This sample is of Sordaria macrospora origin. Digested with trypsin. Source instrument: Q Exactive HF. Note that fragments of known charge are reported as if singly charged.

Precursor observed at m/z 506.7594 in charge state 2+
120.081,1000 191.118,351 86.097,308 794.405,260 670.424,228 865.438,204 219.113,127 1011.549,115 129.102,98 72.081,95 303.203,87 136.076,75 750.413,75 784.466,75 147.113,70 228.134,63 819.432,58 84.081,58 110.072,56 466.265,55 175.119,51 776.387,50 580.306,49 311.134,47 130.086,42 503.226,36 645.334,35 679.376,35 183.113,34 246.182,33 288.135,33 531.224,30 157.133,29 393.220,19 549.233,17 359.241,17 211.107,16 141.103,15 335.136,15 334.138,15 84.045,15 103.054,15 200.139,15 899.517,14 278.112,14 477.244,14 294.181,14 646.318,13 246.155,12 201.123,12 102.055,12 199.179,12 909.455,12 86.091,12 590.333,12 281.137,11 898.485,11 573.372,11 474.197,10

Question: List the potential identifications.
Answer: FAS[Formyl]VNYGVK
Estimated probability: 0.90
Also possible: none found

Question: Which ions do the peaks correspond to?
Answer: y1 = 147.113, y2 = 246.182, y3 = 303.203, y4 = 466.265, y5 = 580.306, y6 = 679.376, y7 = 794.405, y8 = 865.438, b2 = 219.113, b3 = 334.138, y1-H2O = 129.102, y1-NH3 = 130.086, y7-H2O = 776.387, a2 = 191.118, internal-NY = 278.112, internal-NYG = 335.136, imm(V) = 72.081, imm(K-NH3) = 84.081, imm(F) = 120.081, imm(Y) = 136.076

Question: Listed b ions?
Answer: b2 and b3.

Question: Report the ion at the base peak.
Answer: m/z 120.081 is assigned as imm(F), that is, the immonium ion of phenylalanine.

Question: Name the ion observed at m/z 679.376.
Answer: Ion: y6. m/z: 679.376. Corresponds to the last 6 residues (VNYGVK), charge 1+.

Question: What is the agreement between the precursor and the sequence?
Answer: Calc. m/z 506.7585, error +1.7 ppm.